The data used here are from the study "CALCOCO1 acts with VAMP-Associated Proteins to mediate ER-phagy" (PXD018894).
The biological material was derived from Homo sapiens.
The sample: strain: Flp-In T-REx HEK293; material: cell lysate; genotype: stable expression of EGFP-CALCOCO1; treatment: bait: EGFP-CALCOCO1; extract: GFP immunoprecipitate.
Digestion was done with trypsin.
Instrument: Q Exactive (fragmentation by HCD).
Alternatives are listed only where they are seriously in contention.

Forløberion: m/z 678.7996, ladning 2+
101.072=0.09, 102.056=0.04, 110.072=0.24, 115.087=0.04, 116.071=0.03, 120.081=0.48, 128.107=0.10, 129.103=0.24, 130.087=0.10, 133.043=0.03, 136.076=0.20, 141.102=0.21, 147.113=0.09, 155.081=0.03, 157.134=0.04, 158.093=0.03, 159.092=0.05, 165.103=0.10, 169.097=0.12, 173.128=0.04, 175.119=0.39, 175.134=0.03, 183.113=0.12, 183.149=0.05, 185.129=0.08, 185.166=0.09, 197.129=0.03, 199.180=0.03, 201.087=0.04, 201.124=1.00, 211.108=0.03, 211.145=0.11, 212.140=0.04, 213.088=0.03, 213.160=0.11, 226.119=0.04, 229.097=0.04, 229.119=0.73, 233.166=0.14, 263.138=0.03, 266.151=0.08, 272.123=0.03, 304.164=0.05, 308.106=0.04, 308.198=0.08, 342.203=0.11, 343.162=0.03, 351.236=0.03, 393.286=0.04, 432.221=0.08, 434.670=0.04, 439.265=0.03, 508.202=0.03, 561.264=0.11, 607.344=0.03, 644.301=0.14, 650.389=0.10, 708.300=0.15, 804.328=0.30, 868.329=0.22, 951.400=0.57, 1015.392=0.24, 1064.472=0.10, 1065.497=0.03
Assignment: DLIFC[Carbamidomethyl]M[Oxidation]EQER, 99%
Molecular formula: C56H89N15O20S2 | Mass error: -0.2 ppm | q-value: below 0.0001 | Protein: Transcription initiation factor TFIID subunit 4B (TAF4B, Q92750) | Taxon: Homo sapiens | Observed mass: 1355.585 Da | Residues the ladder does not order: D1-L2
Identified fragments: 101.072 is imm Q, 102.056 is imm E, 120.081 is imm F, 133.043 is imm C(cam), 158.093 is y1-NH3, 175.119 is y1, 201.124 is a2, 211.108 is b2-H2O, 229.119 is b2, 304.164 is y2, 308.106 is internal FC[Carbamidomethyl], 342.203 is b3, 432.221 is y3, 434.670 is y6²⁺, 508.202 is y7²⁺, 561.264 is y4, 644.301 is y5-CH4SO, 708.300 is y5, 804.328 is y6-CH4SO, 868.329 is y6, 951.400 is y7-CH4SO, 1015.392 is y7